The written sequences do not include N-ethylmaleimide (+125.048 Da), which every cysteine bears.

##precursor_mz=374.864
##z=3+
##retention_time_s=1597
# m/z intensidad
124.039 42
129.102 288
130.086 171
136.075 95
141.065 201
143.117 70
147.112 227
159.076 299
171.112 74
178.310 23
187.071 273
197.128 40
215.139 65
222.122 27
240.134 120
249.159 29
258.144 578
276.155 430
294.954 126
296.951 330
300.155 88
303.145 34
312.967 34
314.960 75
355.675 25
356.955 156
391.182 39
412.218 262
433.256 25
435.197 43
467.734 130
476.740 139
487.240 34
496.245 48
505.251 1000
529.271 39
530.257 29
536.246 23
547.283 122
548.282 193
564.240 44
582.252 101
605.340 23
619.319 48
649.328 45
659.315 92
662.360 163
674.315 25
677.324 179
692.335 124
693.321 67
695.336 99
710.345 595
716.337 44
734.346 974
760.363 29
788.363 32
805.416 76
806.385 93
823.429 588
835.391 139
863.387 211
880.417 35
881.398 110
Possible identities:
- LGELYRDEK	0.99
Residues whose order the peaks leave open: none
Peak labels: y1-H2O (129.102), y1-NH3 (130.086), imm Y (136.075), a2 (143.117), y1 (147.112), GE-CO internal (159.076), b2 (171.112), GE internal (187.071), y2-H2O (258.144), y2 (276.155), b3 (300.155), y5^2 (355.675), y3 (391.182), y6^2 (412.218), LYR internal (433.256), YRD internal (435.197), y7-H2O^2 (467.734), y7^2 (476.740), y8-H2O^2 (496.245), y8^2 (505.251), y4-H2O (529.271), y4-NH3 (530.257), y4 (547.283), LYRD internal (548.282), YRDE internal (564.240), y5-H2O (692.335), y5-NH3 (693.321), y5 (710.345), y6-H2O (805.416), y6 (823.429)

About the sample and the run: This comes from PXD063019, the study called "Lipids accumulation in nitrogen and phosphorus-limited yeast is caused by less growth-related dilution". Species in the dataset: Yarrowia lipolytica and Rhodotorula toruloides. The protein sample was treated with trypsin for digestion. Frag. method: HCD.